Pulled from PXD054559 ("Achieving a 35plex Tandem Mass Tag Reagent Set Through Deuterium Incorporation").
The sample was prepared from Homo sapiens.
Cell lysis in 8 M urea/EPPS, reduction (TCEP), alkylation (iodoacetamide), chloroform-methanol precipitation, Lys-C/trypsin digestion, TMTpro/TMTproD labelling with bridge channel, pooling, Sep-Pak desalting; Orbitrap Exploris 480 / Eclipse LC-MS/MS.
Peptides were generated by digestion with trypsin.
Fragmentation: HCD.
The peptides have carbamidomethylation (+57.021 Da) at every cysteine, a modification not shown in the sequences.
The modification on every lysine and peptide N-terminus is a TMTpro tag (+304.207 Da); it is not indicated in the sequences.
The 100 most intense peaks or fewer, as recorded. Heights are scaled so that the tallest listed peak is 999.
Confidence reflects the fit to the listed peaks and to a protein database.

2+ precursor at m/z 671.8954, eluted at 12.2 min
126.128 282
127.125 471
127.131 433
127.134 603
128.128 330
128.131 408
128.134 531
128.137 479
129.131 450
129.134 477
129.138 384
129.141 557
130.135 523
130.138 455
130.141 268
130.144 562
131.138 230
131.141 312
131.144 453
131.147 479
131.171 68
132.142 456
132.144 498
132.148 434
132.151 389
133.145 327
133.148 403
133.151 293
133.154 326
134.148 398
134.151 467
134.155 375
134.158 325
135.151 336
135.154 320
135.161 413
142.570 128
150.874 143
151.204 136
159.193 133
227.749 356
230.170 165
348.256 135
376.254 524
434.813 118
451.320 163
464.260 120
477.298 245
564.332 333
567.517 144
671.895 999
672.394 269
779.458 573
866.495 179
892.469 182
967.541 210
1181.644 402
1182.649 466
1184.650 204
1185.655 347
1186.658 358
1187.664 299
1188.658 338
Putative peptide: ATSPSGSK [high]
Modified residues: only the fixed ones
Elemental formula: C45[13C]14H101N11[15N]4O19
Calculated monoisotopic mass: 1341.7749 Da
Mass error: +1.0 ppm
Explained intensity: 82%
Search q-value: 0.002
Species: Homo sapiens
Residues the ladder does not order: P4-S7
Assignments: [(451.320, "y1"), (779.458, "y5"), (866.495, "y6"), (967.541, "y7"), (376.254, "b1"), (477.298, "b2"), (564.332, "b3"), (892.469, "b7"), (348.256, "a1"), (671.895, "precursor(2+)"), (126.128, "reporter ion"), (127.125, "reporter ion"), (127.131, "reporter ion"), (127.134, "reporter ion"), (128.128, "reporter ion"), (128.131, "reporter ion"), (128.134, "reporter ion"), (128.137, "reporter ion"), (129.131, "reporter ion"), (129.134, "reporter ion"), (129.138, "reporter ion"), (129.141, "reporter ion"), (130.135, "reporter ion"), (130.138, "reporter ion"), (130.141, "reporter ion"), (130.144, "reporter ion"), (131.138, "reporter ion"), (131.141, "reporter ion"), (131.144, "reporter ion"), (131.147, "reporter ion"), (132.142, "reporter ion"), (132.144, "reporter ion"), (132.148, "reporter ion"), (132.151, "reporter ion"), (133.145, "reporter ion"), (133.148, "reporter ion"), (133.151, "reporter ion"), (133.154, "reporter ion"), (134.148, "reporter ion"), (134.151, "reporter ion"), (134.155, "reporter ion"), (134.158, "reporter ion"), (135.151, "reporter ion"), (135.154, "reporter ion"), (135.161, "reporter ion"), (672.394, "precursor(2+) 13C")]